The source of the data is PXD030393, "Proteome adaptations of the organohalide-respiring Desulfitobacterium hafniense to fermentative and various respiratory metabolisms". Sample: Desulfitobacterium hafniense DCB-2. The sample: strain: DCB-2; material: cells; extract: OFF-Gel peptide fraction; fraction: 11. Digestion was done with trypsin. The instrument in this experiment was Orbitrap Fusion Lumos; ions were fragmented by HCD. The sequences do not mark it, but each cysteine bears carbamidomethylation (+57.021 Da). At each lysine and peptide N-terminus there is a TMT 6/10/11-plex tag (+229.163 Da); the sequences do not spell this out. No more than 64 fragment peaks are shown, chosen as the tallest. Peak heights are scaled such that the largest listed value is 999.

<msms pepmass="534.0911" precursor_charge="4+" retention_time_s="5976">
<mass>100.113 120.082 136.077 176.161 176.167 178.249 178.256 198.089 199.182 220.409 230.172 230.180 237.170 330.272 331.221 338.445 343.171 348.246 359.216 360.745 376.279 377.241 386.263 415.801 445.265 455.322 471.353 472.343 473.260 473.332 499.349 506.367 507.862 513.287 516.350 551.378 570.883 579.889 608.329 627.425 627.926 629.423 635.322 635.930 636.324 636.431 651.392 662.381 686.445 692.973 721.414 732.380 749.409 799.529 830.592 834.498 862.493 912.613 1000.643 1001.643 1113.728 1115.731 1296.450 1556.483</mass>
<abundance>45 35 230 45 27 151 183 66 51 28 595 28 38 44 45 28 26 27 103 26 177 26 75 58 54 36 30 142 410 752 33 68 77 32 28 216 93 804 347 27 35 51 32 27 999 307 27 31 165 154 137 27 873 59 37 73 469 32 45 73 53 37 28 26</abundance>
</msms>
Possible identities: {"ENYLLLGSALKPK": 0.99}
PTMs: only the fixed ones | Molecular formula: C91[13C]12H172N19[15N]3O25 | Precursor error: +8.2 ppm | Explained intensity: 82% | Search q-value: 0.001 | Taxon: Desulfitobacterium hafniense | Precursor neutral mass: 2132.335 Da | Order not shown by the fragments: none
Peak labels:
b3: 636.324
b4: 749.409
y7²⁺: 579.889
y2: 473.332
whole tag: 230.172
b5: 862.493
b2: 473.260
a3: 608.329
y8²⁺: 636.431
Y immonium: 136.077
y6²⁺: 551.378
y1: 376.279
y9²⁺: 692.973
y4²⁺: 472.343
a4: 721.414
b1: 359.216
y7-H2O²⁺: 570.883
y5²⁺: 507.862
a5: 834.498
y3²⁺: 415.801
a2: 445.265
SALK internal: 629.423
a1: 331.221
y2²⁺: 237.170
y3: 830.592
y2-H2O: 455.322
y8-H2O²⁺ isotope: 627.926
y5-NH3²⁺: 499.349
LK internal: 471.353
b4-NH3: 732.380
y8-H2O²⁺: 627.425